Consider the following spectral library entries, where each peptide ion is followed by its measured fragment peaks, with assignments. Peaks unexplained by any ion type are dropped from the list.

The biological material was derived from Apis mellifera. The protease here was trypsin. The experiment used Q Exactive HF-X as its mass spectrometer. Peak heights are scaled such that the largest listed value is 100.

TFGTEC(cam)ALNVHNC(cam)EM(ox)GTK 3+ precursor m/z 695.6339
mz[110.072]=4 imm H
mz[120.081]=15 imm F
mz[129.102]=7 y1-H2O
mz[133.043]=2 imm C(cam)
mz[141.066]=3 internal GT-H2O
mz[147.113]=6 y1
mz[159.076]=2 internal GT
mz[221.128]=100 a2
mz[249.122]=15 b2
mz[305.181]=3 y3
mz[306.144]=6 b3
mz[388.216]=4 y4-CH4SO
mz[452.213]=3 y4
mz[603.257]=3 y10++
mz[741.294]=4 y6
mz[743.335]=6 y13-CH4SO++
mz[775.328]=9 y13++
mz[791.333]=3 y7-CH4SO
mz[855.332]=6 y7
mz[918.886]=9 y16++
mz[928.391]=8 y8-CH4SO
mz[992.393]=16 y8
mz[1027.457]=5 y9-CH4SO
mz[1091.461]=9 y9
mz[1141.508]=7 y10-CH4SO
mz[1205.496]=9 y10
mz[1254.584]=5 y11-CH4SO
mz[1678.692]=14 y14
mz[1772.767]=31 y16-CH4SO
mz[1836.765]=36 y16
Estimated probability: 0.99

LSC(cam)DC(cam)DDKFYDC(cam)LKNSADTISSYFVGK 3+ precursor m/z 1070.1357
mz[120.081]=8 imm F
mz[129.102]=18 y1-H2O
mz[130.087]=3 y1-NH3
mz[133.043]=4 imm C(cam)
mz[136.076]=10 imm Y
mz[147.113]=4 y1
mz[173.129]=3 a2
mz[186.124]=3 y2-H2O
mz[201.124]=3 b2
mz[202.082]=2 internal NS
mz[204.134]=20 y2
mz[276.066]=3 internal C(cam)D
mz[303.203]=10 y3
mz[343.144]=4 b3-H2O
mz[363.097]=2 internal SC(cam)D
mz[450.272]=6 y4
mz[476.181]=2 b4
mz[613.334]=3 y5
mz[700.369]=2 y6
mz[751.242]=2 b6
mz[787.400]=8 y7
mz[866.264]=3 b7
mz[994.364]=2 b8
mz[1001.527]=5 y9
mz[1116.558]=8 y10
mz[1141.431]=4 b9
mz[1187.593]=6 y11
mz[1274.626]=10 y12
mz[1290.029]=3 b22-NH3++
mz[1304.498]=4 b10
mz[1371.552]=3 b23-NH3++
mz[1388.675]=14 y13
mz[1419.507]=9 b11
mz[1516.766]=5 y14
mz[1789.884]=5 y16
mz[1934.788]=8 b15
mz[2215.034]=6 y19
mz[2308.914]=12 b19
mz[2596.043]=7 b22
mz[3208.391]=100 parent
Estimated probability: 0.99